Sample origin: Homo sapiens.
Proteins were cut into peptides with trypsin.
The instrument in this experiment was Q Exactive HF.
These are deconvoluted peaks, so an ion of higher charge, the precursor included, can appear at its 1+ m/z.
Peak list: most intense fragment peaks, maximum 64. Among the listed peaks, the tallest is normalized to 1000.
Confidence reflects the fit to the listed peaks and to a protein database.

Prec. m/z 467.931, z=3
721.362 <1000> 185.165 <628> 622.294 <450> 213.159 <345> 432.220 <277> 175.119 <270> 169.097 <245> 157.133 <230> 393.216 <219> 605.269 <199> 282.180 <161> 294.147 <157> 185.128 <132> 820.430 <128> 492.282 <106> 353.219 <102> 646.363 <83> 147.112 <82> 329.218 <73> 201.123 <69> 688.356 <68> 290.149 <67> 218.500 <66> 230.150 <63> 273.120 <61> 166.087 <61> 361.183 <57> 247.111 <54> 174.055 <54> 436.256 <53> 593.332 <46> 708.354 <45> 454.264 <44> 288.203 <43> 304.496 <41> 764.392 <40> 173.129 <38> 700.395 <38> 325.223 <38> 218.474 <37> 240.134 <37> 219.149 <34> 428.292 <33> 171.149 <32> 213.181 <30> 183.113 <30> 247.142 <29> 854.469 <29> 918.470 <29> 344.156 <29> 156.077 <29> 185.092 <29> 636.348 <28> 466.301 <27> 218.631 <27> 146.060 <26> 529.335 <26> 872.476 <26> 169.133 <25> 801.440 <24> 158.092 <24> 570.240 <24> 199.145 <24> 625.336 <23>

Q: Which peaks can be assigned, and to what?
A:
147.112 y1
294.147 y2
393.216 y3
492.282 y4
593.332 y5
764.392 y7
185.128 b2
282.180 b3
353.219 b4
466.301 b5
230.150 y2-CH4SO
329.218 y3-CH4SO
529.335 y5-CH4SO
700.395 y7-CH4SO
801.440 y8-CH4SO
872.476 y9-CH4SO
918.470 y9-H2O
157.133 a2
325.223 a4
240.134 internal APA
273.120 internal TGN
344.156 internal ATGN
454.264 internal PALAT

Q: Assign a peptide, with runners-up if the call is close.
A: LAPALATGNTVVM[+15.9949]K
Chance of being right: 0.99
Also possible: -